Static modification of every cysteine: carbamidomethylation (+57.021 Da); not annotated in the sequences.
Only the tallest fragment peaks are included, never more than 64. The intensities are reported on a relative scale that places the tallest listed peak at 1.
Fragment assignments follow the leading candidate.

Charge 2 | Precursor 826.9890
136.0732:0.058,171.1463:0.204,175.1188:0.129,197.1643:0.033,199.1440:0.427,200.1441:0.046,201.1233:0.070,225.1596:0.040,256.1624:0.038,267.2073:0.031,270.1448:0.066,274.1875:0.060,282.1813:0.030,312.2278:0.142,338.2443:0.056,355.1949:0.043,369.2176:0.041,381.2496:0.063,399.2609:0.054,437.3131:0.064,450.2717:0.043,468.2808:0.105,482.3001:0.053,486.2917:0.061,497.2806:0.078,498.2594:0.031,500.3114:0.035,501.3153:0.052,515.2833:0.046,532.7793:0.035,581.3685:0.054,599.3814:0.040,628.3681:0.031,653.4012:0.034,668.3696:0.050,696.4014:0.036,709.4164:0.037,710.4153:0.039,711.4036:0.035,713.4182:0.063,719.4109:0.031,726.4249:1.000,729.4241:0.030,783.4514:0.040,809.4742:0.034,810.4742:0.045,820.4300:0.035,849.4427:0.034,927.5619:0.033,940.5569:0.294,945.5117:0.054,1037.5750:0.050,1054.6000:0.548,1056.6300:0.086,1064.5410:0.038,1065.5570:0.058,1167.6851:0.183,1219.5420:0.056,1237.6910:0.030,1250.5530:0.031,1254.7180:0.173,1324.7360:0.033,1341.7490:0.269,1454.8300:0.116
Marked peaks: y1 (175.1188), y2 (274.1875), y4 (501.3153), y6 (726.4249), y8 (940.5569), y9 (1054.6000), y10 (1167.6851), y11 (1254.7180), y12 (1341.7490), y13 (1454.8300), b2 (199.1440), b3 (312.2278), b4 (399.2609), b5 (486.2917), b6 (599.3814), b7 (713.4182), y9-NH3 (1037.5750), y11-NH3 (1237.6910), y13-NH3^2+ (719.4109), b4-H2O (381.2496), b5-H2O (468.2808), b6-H2O (581.3685), b8-NH3 (809.4742), a2 (171.1463), int(LS) (201.1233)
Likeliest peptide: VVLSSLNLTPQNIVR, 0.99
Precursor error: +0.8 ppm; Share of listed intensity explained: 71%; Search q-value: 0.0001; Precursor neutral mass: 1651.963 Da; Stretches of unproven order: L8-T9, P10-Q11, N12-I13

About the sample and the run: The analysed material came from Synechocystis sp. PCC 6803 substr. GT-S. Protease: trypsin. Data acquired on Q Exactive HF.